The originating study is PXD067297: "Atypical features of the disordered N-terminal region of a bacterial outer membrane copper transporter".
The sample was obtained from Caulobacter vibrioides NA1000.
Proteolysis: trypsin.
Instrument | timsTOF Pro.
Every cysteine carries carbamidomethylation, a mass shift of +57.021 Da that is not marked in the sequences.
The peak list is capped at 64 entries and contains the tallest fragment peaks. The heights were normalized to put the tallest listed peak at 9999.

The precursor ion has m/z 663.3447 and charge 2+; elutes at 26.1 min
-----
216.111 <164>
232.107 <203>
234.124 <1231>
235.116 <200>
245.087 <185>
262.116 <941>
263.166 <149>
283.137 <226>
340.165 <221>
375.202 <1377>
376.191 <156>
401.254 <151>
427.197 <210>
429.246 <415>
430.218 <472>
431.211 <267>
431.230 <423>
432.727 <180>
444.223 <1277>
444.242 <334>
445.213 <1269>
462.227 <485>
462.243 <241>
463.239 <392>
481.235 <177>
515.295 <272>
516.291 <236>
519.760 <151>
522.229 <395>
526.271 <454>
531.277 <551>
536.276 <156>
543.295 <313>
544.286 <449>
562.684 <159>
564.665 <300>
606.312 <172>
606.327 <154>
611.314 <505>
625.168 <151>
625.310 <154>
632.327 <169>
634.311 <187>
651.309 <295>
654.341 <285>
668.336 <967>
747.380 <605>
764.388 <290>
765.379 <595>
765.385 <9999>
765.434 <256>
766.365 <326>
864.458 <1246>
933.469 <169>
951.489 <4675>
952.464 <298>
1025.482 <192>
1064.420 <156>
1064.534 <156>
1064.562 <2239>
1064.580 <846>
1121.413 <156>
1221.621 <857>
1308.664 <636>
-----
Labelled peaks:
m/z 234.124: a2
m/z 262.116: b2
m/z 375.202: b3
m/z 432.727: y8++
m/z 444.223: b4-H2O
m/z 445.213: b4-NH3
m/z 462.227: b4
m/z 522.229: internal PHTEG
m/z 531.277: y5
m/z 543.295: b5-H2O
m/z 544.286: b5-NH3
m/z 606.327: y11++
m/z 651.309: y6-NH3
m/z 654.341: p-H2O++
m/z 668.336: y6
m/z 747.380: y7-H2O
m/z 765.385: y7
m/z 864.458: y8
m/z 933.469: y9-H2O
m/z 951.489: y9
m/z 1064.534: b10-H2O
m/z 1064.580: y10
Peptide matches:
1) NFISVPHTEGPK | high
Calculated mass: 1324.6776 Da; Precursor mass error: -2.0 ppm; Cleavages seen: 7 of 11; Protein match: Thioredoxin reductase (CCNA_03013, A0A0H3CAI8); Species: Caulobacter vibrioides; Precursor neutral mass: 1324.675 Da; Stretches of unproven order: T8-K12